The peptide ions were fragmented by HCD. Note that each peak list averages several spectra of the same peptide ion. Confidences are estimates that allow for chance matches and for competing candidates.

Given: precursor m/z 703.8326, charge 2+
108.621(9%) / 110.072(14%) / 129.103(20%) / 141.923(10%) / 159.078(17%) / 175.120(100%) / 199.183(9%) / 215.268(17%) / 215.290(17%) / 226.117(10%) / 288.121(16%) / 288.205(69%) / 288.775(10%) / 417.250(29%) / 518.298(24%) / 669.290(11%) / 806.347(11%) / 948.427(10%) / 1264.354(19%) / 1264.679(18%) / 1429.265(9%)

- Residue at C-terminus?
  It is arginine (R).

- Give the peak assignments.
  110.072 (immonium H); 159.078 (b2); 175.120 (y1); 288.121 (b3); 288.205 (y2); 417.250 (y3); 518.298 (y4); 669.290 (y5); 806.347 (y6)

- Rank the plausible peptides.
  TGELSIHC(+47.98)TELR - 99%

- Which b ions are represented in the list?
  b2 and b3.

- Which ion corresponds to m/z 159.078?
  The ion b2 gives the peak at m/z 159.078; it corresponds to the first 2 residues (TG), charge 1+.